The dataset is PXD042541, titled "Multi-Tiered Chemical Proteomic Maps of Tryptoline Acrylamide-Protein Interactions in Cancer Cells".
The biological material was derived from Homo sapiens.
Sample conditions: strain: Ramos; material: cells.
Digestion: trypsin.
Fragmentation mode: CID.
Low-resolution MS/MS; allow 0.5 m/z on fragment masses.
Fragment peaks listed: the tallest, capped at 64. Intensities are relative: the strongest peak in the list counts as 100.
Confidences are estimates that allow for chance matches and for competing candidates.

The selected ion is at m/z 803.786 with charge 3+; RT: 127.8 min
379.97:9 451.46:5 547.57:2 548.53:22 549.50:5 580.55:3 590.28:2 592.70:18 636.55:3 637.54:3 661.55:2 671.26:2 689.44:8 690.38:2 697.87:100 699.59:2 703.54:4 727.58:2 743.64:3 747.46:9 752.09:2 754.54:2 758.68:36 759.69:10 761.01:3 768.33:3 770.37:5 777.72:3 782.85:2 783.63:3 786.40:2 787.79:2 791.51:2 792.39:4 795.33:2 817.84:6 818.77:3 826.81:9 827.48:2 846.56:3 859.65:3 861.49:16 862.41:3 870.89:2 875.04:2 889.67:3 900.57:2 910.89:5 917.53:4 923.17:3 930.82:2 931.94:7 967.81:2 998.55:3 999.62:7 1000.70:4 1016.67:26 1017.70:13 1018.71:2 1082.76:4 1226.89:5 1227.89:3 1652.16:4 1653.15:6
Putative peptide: MEDTLVNNVPLPNTLPLPK(tmtpro) (prob. 99%)
PTMs: a TMTpro tag on K19 | Formula: C102[13C]7H182N24[15N]2O32S | Calculated monoisotopic mass: 2408.3310 Da | Protein: Protein PRRC2C (PRRC2C, Q9Y520) | Order taken from the database: M1-L5, P10-L11, P12-L15
Peaks accounted for: [(379.97, "y4^2"), (451.46, "y1"), (548.53, "y2"), (549.50, "y2 13C"), (590.28, "b5"), (592.70, "y8^2"), (661.55, "y3"), (689.44, "b6"), (690.38, "b6 13C"), (697.87, "y10^2"), (747.46, "y11^2"), (758.68, "y4"), (759.69, "y4 13C"), (761.01, "b14-H2O^2"), (826.81, "b15^2"), (861.49, "y13^2"), (875.04, "b16^2"), (900.57, "b8-NH3"), (910.89, "y14^2"), (917.53, "b8"), (998.55, "b9-H2O"), (999.62, "b9-NH3"), (1000.70, "b9-NH3 13C"), (1016.67, "b9"), (1226.89, "b11"), (1227.89, "b11 13C")]